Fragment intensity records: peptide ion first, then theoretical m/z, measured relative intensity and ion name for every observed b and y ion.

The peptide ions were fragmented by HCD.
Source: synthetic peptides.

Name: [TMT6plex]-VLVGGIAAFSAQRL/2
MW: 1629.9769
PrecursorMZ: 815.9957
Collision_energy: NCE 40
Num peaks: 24
132.102 2 y1
288.203 6 y2
329.239 100 b1
416.262 4 y3
442.323 70 b2
487.299 4 y4
541.391 22 b3
574.331 3 y5
598.413 10 b4
655.434 32 b5
721.399 4 y6
768.518 18 b6
792.436 5 y7
839.555 18 b7
863.473 8 y8
910.592 15 b8
976.557 2 y9
1033.579 5 y10
1057.661 3 b9
1090.600 24 y11
1144.693 2 b10
1189.669 29 y12
1302.753 22 y13
1343.788 3 b12

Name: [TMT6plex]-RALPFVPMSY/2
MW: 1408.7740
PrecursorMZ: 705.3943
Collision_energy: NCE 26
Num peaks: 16
182.081 6 y1
269.113 10 y2
400.154 3 y3
407.760 3 b5^2
457.295 23 b6^2
497.206 56 y4
505.821 15 b7^2
570.393 10 b3
571.341 25 b8^2
596.275 3 y5
614.857 40 b9^2
814.514 7 b5
840.396 5 y7
913.582 100 b6
1141.675 10 b8
1228.707 2 b9

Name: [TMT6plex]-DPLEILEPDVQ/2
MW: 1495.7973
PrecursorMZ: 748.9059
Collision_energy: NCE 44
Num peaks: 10
147.076 41 y1
246.145 18 y2
345.197 65 b1
442.250 11 b2
458.225 9 y4
555.334 20 b3
684.377 100 b4
797.461 36 b5
910.545 11 b6
1039.587 4 b7

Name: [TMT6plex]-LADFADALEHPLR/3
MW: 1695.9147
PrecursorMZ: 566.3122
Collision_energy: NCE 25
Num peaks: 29
175.119 16 y1
261.661 44 y4^2
288.203 4 y2
326.182 17 y5^2
343.254 4 b1
382.724 25 y6^2
385.256 99 y3
414.291 6 b2
418.243 59 y7^2
475.756 19 y8^2
511.275 6 y9^2
522.315 100 y4
529.318 58 b3
584.809 11 y10^2
651.357 97 y5
656.840 38 b10^2
676.387 67 b4
677.841 2 y12^2
705.367 2 b11^2
747.424 27 b5
761.909 9 b12^2
764.441 47 y6
835.478 20 y7
862.451 91 b6
933.488 83 b7
950.505 28 y8
1021.543 3 y9
1046.572 15 b8
1175.615 32 b9

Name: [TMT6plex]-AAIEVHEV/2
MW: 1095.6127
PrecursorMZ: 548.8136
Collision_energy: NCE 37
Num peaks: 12
118.086 2 y1
247.129 1 y2
301.207 5 b1
372.244 12 b2
384.188 16 y3
425.753 31 b6^2
483.256 2 y4
485.328 17 b3
490.274 14 b7^2
614.371 100 b4
713.440 83 b5
850.498 2 b6

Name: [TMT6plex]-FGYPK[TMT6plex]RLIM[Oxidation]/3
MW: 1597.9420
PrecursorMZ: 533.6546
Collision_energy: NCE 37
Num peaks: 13
166.053 40 y1
279.137 13 y2
377.239 20 b1
434.260 93 b2
501.820 17 y6^2
526.321 57 b5^2
583.352 40 y7^2
597.323 100 b3
604.371 10 b6^2
611.863 23 y8^2
660.913 10 b7^2
717.455 13 b8^2
1222.718 23 y8

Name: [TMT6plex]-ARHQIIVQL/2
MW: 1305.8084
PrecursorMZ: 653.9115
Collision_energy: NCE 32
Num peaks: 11
260.160 15 y2
359.229 4 y3
361.717 11 b4^2
418.259 41 b5^2
457.308 4 b2
474.801 93 b6^2
524.335 96 b7^2
588.364 100 b8^2
835.510 7 b5
948.594 15 b6
1047.662 22 b7

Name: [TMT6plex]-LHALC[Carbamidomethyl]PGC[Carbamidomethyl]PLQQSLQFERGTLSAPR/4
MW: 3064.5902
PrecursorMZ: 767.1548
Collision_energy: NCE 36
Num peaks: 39
172.108 5 y3^2
175.119 21 y1
240.660 11 b2^2
272.172 5 y2
276.179 16 b3^2
332.721 9 b4^2
343.209 2 y3
343.254 9 b1
412.736 21 b5^2
429.251 2 y8^2
430.241 2 y4
480.313 19 b2
489.773 6 b7^2
543.325 3 y5
551.350 32 b3
567.307 4 y10^2
569.789 4 b8^2
631.336 4 y11^2
643.350 5 y17^3
644.373 2 y6
664.434 31 b4
687.878 5 y12^2
696.693 2 y18^3
701.394 6 y7
731.394 20 y13^2
748.051 5 y20^3
795.423 21 y14^2
824.465 32 b5
857.495 4 y8
859.453 28 y15^2
915.995 14 y16^2
964.521 100 y17^2
978.539 7 b7
986.538 3 y9
1044.536 13 y18^2
1073.047 16 y19^2
1121.573 42 y20^2
1138.570 5 b8
1201.589 4 y21^2

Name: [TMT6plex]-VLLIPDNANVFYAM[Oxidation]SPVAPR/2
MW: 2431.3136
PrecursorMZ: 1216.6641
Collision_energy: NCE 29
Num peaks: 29
175.119 1 y1
272.172 3 y2
329.239 18 b1
343.209 2 y3
442.323 24 b2
539.330 5 y5
555.407 69 b3
626.362 3 y6
668.491 100 b4
844.435 3 y8
880.570 10 b6
882.922 3 y16^2
939.464 2 y17^2
994.613 1 b7
1007.498 2 y9
1065.651 2 b8
1154.566 5 y10
1179.693 1 b9
1253.635 1 y11
1278.762 3 b10
1367.678 3 y12
1425.830 2 b11
1438.715 2 y13
1552.758 7 y14
1588.894 2 b12
1667.785 1 y15
1764.837 53 y16
1877.921 6 y17
1991.005 3 y18

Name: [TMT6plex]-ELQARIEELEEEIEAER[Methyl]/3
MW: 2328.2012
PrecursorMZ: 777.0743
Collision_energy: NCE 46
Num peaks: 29
189.135 100 y1
316.174 2 y5^2
318.177 7 y2
359.213 45 b1
389.214 31 y3
414.250 10 b5^2
470.793 1 b6^2
472.297 34 b2
518.257 9 y4
535.314 9 b7^2
599.835 21 b8^2
600.355 53 b3
631.341 12 y5
656.377 11 b9^2
671.393 15 b4
720.898 21 b10^2
760.384 8 y6
785.420 21 b11^2
849.941 14 b12^2
889.426 8 y7
906.483 1 b13^2
1018.469 6 y8
1131.553 5 y9
1198.663 2 b8
1260.595 3 y10
1389.638 3 y11
1440.790 1 b10
1502.722 2 y12
1698.875 1 b12